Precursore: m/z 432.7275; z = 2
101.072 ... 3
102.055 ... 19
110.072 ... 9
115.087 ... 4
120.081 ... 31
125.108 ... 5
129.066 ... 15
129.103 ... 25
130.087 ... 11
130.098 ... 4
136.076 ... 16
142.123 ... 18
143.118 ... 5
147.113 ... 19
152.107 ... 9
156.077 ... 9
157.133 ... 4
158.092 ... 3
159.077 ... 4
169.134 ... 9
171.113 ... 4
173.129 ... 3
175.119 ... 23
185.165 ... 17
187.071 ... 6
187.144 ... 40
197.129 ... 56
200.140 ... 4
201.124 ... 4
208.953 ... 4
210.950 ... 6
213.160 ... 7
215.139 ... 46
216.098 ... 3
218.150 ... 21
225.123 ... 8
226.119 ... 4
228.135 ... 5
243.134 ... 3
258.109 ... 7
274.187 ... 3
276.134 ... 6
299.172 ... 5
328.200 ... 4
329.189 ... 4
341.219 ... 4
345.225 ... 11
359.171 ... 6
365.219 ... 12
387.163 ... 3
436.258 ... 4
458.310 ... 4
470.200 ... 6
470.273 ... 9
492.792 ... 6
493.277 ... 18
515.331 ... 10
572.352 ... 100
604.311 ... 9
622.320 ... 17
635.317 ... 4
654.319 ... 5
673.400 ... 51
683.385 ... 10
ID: EIEGAFAK, 0.99
Precursor error: +1.8 ppm
Matched intensity: 33%
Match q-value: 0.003
Order not fixed by the main ion series: E1-I2
Peak labels: 215.139 a2; 120.081 imm(F); 129.103 y1-H2O; 218.150 y2; 147.113 y1; 102.055 a1; 493.277 y5; 622.320 y6; 365.219 y3; 130.087 y1-NH3; 604.311 y6-H2O; 225.123 b2-H2O; 258.109 EGA internal; 276.134 GAF internal; 200.140 y2-H2O; 201.124 y2-NH3; 436.258 y4; 243.134 b2

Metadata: The sample was sourced from Drosophila melanogaster. Enzymatic digestion was performed using trypsin. Spectra were acquired by HCD fragmentation; the instrument was Q Exactive.